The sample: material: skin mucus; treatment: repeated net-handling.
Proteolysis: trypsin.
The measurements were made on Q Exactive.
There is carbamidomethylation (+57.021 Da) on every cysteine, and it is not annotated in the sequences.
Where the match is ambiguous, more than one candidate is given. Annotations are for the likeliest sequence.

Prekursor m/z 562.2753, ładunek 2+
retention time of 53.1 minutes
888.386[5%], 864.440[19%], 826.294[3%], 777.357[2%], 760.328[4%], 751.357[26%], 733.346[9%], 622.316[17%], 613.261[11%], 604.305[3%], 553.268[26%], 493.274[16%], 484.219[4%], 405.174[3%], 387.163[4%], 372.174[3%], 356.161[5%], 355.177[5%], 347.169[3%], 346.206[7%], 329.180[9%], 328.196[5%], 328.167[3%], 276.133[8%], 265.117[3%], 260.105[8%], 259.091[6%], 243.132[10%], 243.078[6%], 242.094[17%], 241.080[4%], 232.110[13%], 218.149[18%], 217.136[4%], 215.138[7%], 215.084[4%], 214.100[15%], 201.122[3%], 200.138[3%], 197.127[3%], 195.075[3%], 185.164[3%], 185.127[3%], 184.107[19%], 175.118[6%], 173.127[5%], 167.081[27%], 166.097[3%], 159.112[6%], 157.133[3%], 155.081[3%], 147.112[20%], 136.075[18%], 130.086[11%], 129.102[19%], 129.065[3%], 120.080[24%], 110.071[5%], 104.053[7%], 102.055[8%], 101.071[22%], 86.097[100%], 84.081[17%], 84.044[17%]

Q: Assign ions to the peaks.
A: 86.097 = imm. L/I, 553.268 = precursor-H2O(2+), 751.357 = y6, 120.080 = imm. F, 101.071 = a1, 147.112 = y1, 129.102 = y1-H2O, 864.440 = y7, 218.149 = y2, 84.044 = imm. E-H2O, 84.081 = imm. K-NH3, 622.316 = y5, 242.094 = b2-H2O, 493.274 = y4, 232.110 = a2, 130.086 = y1-NH3, 613.261 = b5-H2O, 243.132 = int IE, 733.346 = y6-H2O, 329.180 = y3-NH3, 102.055 = imm. E, 260.105 = b2, 276.133 = int FQ, 104.053 = imm. M, 346.206 = y3, 215.138 = int IE-CO, 259.091 = int EE, 243.078 = b2-NH3, 328.196 = y3-H2O, 356.161 = b3-NH3, 355.177 = b3-H2O, 888.386 = b7-H2O, 760.328 = b6-H2O, 484.219 = b4-H2O, 241.080 = int EE-H2O, 387.163 = int EFQ-H2O, 604.305 = y5-H2O, 405.174 = int EFQ, 200.138 = y2-H2O, 372.174 = int IEE, 201.122 = y2-NH3, 347.169 = int FQA

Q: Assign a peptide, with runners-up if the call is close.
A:
- QMIEEFQAK (prob. 99%)